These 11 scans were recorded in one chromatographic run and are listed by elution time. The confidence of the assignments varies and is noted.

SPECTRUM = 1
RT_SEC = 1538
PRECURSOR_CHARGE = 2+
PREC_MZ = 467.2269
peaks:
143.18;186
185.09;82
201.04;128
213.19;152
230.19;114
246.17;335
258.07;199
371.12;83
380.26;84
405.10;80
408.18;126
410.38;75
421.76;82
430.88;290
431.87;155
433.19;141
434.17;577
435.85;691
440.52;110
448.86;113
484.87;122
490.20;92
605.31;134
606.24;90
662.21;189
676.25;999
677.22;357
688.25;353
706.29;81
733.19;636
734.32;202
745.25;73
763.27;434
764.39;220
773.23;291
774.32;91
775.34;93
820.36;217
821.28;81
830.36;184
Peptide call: (+57.02)-LSADEDVK
Match probability: 0.55
Also possible: LSAD(+57.02)EDVK (0.10)
Fragment matches for the first candidate: a1 = 143.18 | a2 = 230.19 | y2 = 246.17 | b2 = 258.07 | y4 = 490.20 | y5 = 605.31 | y6 = 676.25 | y6 iso1 = 677.22 | b6 = 688.25 | y7-H2O = 745.25 | y7 = 763.27 | y7 iso1 = 764.39

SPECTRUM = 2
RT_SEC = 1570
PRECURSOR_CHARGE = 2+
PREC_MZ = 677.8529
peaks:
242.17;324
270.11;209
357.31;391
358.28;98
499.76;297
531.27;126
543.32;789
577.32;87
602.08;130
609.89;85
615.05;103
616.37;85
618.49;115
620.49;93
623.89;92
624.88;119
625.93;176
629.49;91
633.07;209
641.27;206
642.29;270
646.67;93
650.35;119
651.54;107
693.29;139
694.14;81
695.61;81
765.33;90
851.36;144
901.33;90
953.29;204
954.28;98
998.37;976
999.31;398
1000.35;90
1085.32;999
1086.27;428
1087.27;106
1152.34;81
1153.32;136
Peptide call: (+57.02)-LVSPGNQAGAGQAK
Match probability: 0.35
Fragment matches: a2 = 242.17 | b2 = 270.11 | b3 = 357.31 | b3 iso1 = 358.28 | y11++ = 499.76 | y6 = 531.27 | y12++ = 543.32 | y7 = 602.08 | y10 = 901.33 | y11 = 998.37 | y11 iso1 = 999.31 | y12 = 1085.32 | y12 iso1 = 1086.27

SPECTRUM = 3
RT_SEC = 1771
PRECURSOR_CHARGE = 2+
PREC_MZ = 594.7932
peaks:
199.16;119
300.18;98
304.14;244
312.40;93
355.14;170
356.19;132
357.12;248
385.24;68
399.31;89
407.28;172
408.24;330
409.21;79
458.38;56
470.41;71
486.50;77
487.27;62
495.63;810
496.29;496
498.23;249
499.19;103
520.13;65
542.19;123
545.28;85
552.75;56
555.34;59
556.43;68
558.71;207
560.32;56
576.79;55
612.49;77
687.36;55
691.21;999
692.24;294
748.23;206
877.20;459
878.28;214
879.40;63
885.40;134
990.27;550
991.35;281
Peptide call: VVLE(+57.02)GNTDER
Match probability: 0.60
Also possible: VVLEGNTD(+57.02)ER (0.10)
Fragment matches for the first candidate: b2 = 199.16 | y2 = 304.14 | b3 = 312.40 | a4 = 470.41 | y8++ = 495.63 | b4 = 498.23 | b4 iso1 = 499.19 | y4 = 520.13 | y9++ = 545.28 | b5 = 555.34 | y6 = 691.21 | y6 iso1 = 692.24 | y7 = 877.20 | y7 iso1 = 878.28 | b8 = 885.40 | y8 = 990.27 | y8 iso1 = 991.35

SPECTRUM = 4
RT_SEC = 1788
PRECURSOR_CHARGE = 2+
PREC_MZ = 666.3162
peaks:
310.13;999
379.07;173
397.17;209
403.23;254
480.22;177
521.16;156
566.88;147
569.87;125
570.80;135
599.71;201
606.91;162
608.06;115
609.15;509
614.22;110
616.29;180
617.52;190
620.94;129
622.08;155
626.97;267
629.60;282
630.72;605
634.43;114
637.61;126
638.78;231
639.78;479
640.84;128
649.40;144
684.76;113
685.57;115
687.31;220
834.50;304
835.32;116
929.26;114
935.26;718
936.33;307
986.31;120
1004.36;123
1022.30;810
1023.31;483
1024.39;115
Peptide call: DH(+57.02)STFANVGAGAK
Match probability: 0.45
Also possible: (+57.02)-DHSTFANVGAGAK (0.25)
Fragment matches for the first candidate: b2 = 310.13 | b3-H2O = 379.07 | b3 = 397.17 | y5 = 403.23 | b4-H2O = 480.22 | y12++ = 609.15 | y7 = 616.29 | y8 = 687.31 | y9 = 834.50 | y9 iso1 = 835.32 | b8 = 929.26 | b9 = 986.31

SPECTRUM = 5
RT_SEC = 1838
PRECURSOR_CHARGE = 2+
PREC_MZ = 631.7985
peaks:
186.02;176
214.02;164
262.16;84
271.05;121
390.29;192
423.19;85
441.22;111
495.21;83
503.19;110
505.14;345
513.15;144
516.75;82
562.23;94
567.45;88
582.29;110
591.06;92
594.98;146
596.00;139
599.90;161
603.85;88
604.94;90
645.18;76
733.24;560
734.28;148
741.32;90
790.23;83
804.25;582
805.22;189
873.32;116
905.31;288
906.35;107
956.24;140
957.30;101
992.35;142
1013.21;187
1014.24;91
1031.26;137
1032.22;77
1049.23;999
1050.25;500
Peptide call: (+57.02)-GVGSTADLDQSR
Match probability: 0.65
Fragment matches: a2 = 186.02 | b2 = 214.02 | y2 = 262.16 | b3 = 271.05 | b5-H2O = 441.22 | y4 = 505.14 | b7 = 645.18 | y6 = 733.24 | y6 iso1 = 734.28 | y7 = 804.25 | y7 iso1 = 805.22 | b9 = 873.32 | y8 = 905.31 | y8 iso1 = 906.35 | y9 = 992.35 | y10 = 1049.23 | y10 iso1 = 1050.25

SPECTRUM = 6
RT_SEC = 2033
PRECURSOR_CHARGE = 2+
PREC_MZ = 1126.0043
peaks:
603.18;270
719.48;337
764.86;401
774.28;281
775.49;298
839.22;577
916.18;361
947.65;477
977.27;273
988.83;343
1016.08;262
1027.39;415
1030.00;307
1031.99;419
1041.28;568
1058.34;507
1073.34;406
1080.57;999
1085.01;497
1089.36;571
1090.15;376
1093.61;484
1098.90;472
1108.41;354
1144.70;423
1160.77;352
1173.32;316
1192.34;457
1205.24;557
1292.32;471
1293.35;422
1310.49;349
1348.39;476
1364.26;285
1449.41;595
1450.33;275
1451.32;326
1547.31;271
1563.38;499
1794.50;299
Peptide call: GLGQTTENTGSYTTGSM(+15.99)QTATK at M+1
Match probability: 0.85
Fragment matches: y11++ = 603.18 | y8 = 839.22 | y18++ = 947.65 | y10 = 1041.28 | b12-NH3 = 1192.34 | b13 = 1310.49 | y13 = 1348.39 | y14 = 1449.41 | y14 iso1 = 1450.33 | y15 = 1563.38

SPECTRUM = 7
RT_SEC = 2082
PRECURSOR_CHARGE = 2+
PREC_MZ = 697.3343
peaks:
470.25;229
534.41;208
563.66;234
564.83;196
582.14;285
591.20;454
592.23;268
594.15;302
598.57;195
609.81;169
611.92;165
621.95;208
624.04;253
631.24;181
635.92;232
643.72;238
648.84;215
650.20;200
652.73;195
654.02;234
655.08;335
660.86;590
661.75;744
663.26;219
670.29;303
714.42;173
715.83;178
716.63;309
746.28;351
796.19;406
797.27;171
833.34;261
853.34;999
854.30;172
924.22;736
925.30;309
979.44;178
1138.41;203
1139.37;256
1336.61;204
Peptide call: VLDAAAGN(+0.98)SQGYAR
Match probability: 0.65
Fragment matches: b5 = 470.25 | y12++ = 591.20 | y5 = 594.15 | y6-H2O = 663.26 | y7 = 796.19 | y7 iso1 = 797.27 | y8 = 853.34 | y8 iso1 = 854.30 | y9 = 924.22 | y9 iso1 = 925.30

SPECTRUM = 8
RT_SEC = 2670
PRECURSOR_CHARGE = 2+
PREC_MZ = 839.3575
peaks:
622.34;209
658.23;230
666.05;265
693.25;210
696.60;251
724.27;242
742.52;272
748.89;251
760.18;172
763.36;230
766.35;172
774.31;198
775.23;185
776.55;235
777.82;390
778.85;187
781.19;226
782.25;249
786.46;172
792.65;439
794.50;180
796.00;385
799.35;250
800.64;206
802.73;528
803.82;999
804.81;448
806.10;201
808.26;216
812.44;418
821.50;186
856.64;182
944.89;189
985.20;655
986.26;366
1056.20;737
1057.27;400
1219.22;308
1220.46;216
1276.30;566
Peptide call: N(+0.98)GQTGYAFDNNGGYAK
Match probability: 0.20
Also possible: NGQTGYAFDNN(+0.98)GGYAK (0.10); NGQ(+0.98)TGYAFDNNGGYAK (0.10)
Fragment matches for the first candidate: b7 = 693.25 | y9 = 985.20 | y9 iso1 = 986.26 | y10 = 1056.20 | y10 iso1 = 1057.27 | y11 = 1219.22 | y12 = 1276.30

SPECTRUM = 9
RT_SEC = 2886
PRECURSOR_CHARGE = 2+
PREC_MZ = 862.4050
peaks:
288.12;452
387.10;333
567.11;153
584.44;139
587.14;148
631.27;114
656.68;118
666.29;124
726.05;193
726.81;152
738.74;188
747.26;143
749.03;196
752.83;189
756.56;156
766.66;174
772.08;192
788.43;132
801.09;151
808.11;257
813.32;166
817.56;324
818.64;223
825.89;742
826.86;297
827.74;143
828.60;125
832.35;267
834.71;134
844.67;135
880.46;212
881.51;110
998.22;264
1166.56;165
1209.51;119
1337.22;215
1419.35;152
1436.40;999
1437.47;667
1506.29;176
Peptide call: QQAETPQQSPLEVPGN(+0.98)
Match probability: 0.55
Fragment matches: y3 = 288.12 | y4 = 387.10 | y7 = 726.05 | y8 = 813.32 | b9 = 998.22 | y11 = 1166.56 | b13 = 1436.40 | b13 iso1 = 1437.47

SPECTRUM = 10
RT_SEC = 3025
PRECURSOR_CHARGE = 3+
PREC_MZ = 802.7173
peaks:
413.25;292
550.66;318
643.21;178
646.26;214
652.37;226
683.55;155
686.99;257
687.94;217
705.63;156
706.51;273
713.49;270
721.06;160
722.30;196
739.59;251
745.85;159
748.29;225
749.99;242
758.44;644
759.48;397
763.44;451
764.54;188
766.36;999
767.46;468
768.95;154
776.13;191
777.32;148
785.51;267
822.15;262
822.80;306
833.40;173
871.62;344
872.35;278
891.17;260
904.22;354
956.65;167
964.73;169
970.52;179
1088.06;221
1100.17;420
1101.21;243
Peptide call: (+57.02)-SSFVSVVGAGETQPVADNATAEGR
Match probability: 0.30
Fragment matches: y11++ = 550.66 | y15++ = 758.44 | b7 = 763.44 | b7 iso1 = 764.54 | y17++ = 822.80 | y8 = 833.40 | y18++ = 871.62 | b9 = 891.17 | y9 = 904.22 | y20++ = 964.73 | y22++ or b22++ = 1088.06 | y11 = 1100.17 | y11 iso1 = 1101.21

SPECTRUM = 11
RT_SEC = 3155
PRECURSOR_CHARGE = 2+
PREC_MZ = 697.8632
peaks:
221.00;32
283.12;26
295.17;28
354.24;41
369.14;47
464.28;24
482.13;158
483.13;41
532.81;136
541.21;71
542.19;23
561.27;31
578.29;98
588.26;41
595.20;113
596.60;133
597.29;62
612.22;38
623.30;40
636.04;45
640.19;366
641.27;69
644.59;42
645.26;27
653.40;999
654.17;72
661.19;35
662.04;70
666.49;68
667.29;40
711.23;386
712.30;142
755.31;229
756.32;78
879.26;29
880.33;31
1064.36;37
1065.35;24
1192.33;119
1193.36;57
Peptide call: SPALD(+57.02)VAPANAQLA
Match probability: 0.20
Also possible: (+57.02)-SPALDVAPANAQLA (0.15)
Fragment matches for the first candidate: b4 = 369.14 | b5 = 541.21 | b5 iso1 = 542.19 | a6 = 612.22 | b6 = 640.19 | b6 iso1 = 641.27 | b7 = 711.23 | b7 iso1 = 712.30 | y8 = 755.31 | y8 iso1 = 756.32 | b9 = 879.26 | b11 = 1064.36 | b11 iso1 = 1065.35 | b12 = 1192.33 | b12 iso1 = 1193.36

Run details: The analysed material came from Pseudomonas putida KT2440. The study identifies proteins interacting with the PHA granule phasin PhaF in Pseudomonas putida KT2440 by His6-PhaF pull-down compared with no-bait controls on Ni-Sepharose. Separately, the PHA granule-associated proteome was determined using granules isolated by glycerol or sucrose gradient methods from cells grown under nitrogen-limited, PHA-accumulating conditions. Recorded for this sample: strain: KT2440; material: PHA granules; medium: M63 nitrogen-limited minimal medium with 15 mM sodium octanoate; time: 24 hours; extract: glycerol gradient granule isolation. Protease for the digest: trypsin. The spectra come from LTQ Orbitrap Velos, and fragmentation was by CID. Fragment masses are of low resolution, good to about 0.5 m/z.